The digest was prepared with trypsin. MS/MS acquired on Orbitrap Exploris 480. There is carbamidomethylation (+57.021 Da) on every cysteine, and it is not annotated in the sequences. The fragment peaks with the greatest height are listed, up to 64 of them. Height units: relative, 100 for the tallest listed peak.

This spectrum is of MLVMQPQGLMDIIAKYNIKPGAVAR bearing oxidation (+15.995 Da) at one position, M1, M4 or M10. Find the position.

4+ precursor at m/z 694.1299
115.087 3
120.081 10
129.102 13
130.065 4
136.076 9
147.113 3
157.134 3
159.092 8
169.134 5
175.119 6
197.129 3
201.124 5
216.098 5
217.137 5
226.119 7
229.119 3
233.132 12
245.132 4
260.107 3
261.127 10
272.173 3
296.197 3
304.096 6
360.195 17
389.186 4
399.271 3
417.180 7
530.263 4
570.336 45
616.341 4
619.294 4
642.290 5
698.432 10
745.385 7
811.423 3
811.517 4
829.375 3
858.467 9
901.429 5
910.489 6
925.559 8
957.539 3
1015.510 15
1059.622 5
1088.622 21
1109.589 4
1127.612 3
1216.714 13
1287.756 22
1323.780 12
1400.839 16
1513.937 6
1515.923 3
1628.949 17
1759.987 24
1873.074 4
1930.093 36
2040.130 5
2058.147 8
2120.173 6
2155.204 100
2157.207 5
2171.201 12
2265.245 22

M1, not M4, is consistent with b2 at 261.127 and b3 at 360.195. On the basis of y16 at 1759.987, y18 at 1930.093 and y20 at 2155.204, the site that fits is M1, not M10. Site: M1. Peptide: M(+15.99)LVMQPQGLMDIIAKYNIKPGAVAR.

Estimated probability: 0.98
Labelled peaks:
- y1, 175.119
- y6, 570.336
- y7, 698.432
- y8, 811.517
- y9, 925.559
- y10, 1088.622
- y11, 1216.714
- y12, 1287.756
- y13, 1400.839
- y15, 1628.949
- y16, 1759.987
- y17, 1873.074
- y18, 1930.093
- y19, 2058.147
- y20, 2155.204
- b2, 261.127
- b3, 360.195
- b5, 619.294
- b8, 901.429
- y19-H2O, 2040.130
- y21-H2O, 2265.245
- b2-CH4SO, 197.129
- b3-CH4SO, 296.197
- a2, 233.132
- internal-DI-CO, 201.124
- internal-LM-CO, 217.137
- internal-QP, 226.119
- internal-DI, 229.119
- internal-LM, 245.132
- internal-MQ, 260.107
- internal-GLMD, 417.180
- internal-PQGLMD, 642.290
- imm. Y, 136.076